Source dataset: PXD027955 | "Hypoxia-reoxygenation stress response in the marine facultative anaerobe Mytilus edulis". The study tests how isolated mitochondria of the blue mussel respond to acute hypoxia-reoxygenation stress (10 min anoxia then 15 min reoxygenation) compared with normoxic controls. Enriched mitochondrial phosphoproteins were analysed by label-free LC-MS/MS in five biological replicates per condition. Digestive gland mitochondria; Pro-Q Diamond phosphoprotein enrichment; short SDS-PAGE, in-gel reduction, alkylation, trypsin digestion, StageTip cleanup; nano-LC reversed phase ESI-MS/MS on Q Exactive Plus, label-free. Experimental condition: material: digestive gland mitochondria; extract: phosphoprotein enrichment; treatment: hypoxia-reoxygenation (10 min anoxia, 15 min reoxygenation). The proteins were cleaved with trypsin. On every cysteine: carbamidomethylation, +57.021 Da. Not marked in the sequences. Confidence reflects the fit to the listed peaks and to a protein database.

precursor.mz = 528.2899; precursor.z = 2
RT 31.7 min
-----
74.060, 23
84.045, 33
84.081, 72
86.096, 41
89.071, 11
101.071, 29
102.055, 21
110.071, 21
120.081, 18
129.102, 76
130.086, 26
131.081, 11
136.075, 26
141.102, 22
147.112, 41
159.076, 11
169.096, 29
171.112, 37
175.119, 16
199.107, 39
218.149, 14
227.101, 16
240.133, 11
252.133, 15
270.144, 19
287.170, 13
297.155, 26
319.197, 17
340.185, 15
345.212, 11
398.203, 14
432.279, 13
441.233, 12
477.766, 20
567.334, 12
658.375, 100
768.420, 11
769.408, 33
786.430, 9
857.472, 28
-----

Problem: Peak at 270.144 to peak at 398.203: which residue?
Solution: Peak-to-peak difference 128.059; matches glutamine (Q), residue mass 128.059.

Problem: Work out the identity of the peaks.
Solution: 147.11 (y(1)) | 218.15 (y(2)) | 319.20 (y(3)) | 432.28 (y(4)) | 658.38 (y(6)) | 786.43 (y(7)) | 857.47 (y(8)) | 477.77 (y(9)^2) | 199.11 (b(2)) | 270.14 (b(3)) | 398.20 (b(4)) | 129.10 (y(1)-H2O) | 130.09 (y(1)-NH3) | 768.42 (y(7)-H2O) | 769.41 (y(7)-NH3) | 252.13 (b(3)-H2O) | 74.06 (a(1)) | 171.11 (a(2)) | 141.10 (PA-CO internal) | 169.10 (PA internal) | 227.10 (PE internal) | 297.16 (PAQ internal) | 340.19 (PEL internal) | 441.23 (PELT internal) | 84.05 (imm. E-H2O) | 84.08 (imm. K-NH3) | 86.10 (imm. L/I) | 101.07 (imm. Q) | 102.06 (imm. E)

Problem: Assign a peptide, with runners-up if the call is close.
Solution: TPAQPELTAK (prob. 99%)